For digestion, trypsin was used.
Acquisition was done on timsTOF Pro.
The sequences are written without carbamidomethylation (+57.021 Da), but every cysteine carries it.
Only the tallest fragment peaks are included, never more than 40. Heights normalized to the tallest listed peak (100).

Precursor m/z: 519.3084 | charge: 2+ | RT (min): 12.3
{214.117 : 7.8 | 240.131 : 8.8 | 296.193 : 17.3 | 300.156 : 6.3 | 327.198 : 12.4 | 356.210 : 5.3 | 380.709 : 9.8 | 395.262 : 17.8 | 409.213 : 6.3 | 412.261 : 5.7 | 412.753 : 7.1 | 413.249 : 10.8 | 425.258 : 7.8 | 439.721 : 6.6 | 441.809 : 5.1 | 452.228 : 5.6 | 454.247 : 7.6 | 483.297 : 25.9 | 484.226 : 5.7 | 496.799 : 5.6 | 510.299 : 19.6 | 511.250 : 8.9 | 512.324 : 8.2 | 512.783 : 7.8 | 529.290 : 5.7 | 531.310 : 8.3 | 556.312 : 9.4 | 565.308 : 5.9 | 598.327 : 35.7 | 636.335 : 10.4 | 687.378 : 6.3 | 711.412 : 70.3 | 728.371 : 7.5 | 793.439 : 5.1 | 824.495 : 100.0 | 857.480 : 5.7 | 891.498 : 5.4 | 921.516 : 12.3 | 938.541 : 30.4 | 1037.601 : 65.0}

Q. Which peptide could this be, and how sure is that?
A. VNLIDAHKK
Chance of being right: 0.99
Could also be: none close

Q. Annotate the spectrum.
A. 412.261 is y3, 483.297 is y4, 598.327 is y5, 711.412 is y6, 356.210 is y6^2+, 824.495 is y7, 412.753 is y7^2+, 938.541 is y8, 214.117 is b2, 327.198 is b3, 891.498 is b8, 921.516 is y8-17, 510.299 is precursor-18^2+, 1037.601 is precursor, 300.156 is IDA internal

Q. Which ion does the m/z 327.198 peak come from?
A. The ion observed at m/z 327.198 is b3. It represents the first 3 residues (VNL), charge 1+.

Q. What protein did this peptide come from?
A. Phospholipid/cholesterol/gamma-HCH transport system ATP-binding protein (SAMN05444388_103436, A0A1M5LER4), residues 125 to 133 (other genes whose proteins hold it: 1).